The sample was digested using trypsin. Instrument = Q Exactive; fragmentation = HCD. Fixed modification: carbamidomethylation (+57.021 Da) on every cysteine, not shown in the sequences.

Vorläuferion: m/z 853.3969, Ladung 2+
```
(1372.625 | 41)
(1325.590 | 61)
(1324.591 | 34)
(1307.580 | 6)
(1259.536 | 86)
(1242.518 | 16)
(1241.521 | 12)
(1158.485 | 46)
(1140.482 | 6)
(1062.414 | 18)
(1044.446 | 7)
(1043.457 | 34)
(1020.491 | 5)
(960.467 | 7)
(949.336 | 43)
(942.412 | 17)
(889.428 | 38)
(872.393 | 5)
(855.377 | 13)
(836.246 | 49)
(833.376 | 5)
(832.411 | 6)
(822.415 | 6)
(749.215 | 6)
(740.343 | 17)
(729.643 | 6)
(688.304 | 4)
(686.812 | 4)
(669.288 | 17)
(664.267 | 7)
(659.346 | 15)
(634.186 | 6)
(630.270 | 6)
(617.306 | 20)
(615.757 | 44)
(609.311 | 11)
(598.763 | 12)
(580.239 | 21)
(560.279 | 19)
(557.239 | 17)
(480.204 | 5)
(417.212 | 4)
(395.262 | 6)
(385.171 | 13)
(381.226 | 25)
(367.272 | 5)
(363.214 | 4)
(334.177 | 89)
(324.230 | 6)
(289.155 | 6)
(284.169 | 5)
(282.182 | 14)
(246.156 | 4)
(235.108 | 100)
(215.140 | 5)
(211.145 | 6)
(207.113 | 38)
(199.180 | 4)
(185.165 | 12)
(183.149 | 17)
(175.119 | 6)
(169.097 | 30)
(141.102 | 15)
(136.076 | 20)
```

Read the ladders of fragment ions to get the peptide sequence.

Precursor (2+) at m/z 853.3969: neutral mass 1704.779 Da.

y ions, from the C-terminus, starting at water plus a proton (19.018):
y2 284.169: +265.151 = possibly H + K (order not shown)
y3 381.226: +97.057 = P
y5 609.311: +228.085 = possibly M + P, or N + N (order not shown)
y7 855.377: +246.066 = possibly D + M (order not shown)
y8 942.412: +87.035 = S
y9 1043.457: +101.045 = T
y10 1158.485: +115.028 = D
y11 1259.536: +101.051 = T
y12 1372.625: +113.089 = L/I
Delta (MH+ - last y): 333.16 = possibly F + W (order not shown)

Here is the b series, read from the N-terminus and starting from a proton (1.007):
b2 235.108: +234.101 = possibly A + Y, or F + S, or H + P (order not shown)
b3 334.177: +99.069 = V

These steps get as far as [234.101]VLTDTS[246.066][228.085]P[265.151], leaving the gaps open. Mass does not tell L from I, so L stands for either.

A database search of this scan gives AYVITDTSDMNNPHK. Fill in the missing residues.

Gap 234.101 -> AY (234.100)
Gap 246.066 -> DM (246.067)
Gap 228.085 -> NN (228.086)
Gap 265.151 -> HK (265.154)
Calculated mass 1704.778 Da; observed 1704.779 Da.

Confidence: high, 99%
Labelled peaks:
b(2): 235.108
b(3): 334.177
y(11): 1259.536
y(10): 1158.485
y(12): 1372.625
a(2): 207.113
y(9): 1043.457
y(3): 381.226
imm(Y): 136.076
y(8): 942.412
y(11)-NH3: 1242.518
y(7): 855.377
y(11)-H2O: 1241.521
y(5): 609.311
y(11)++: 630.270
y(10)-H2O: 1140.482
internal IT: 215.140
y(2): 284.169
y(12)++: 686.812
y(3)-H2O: 363.214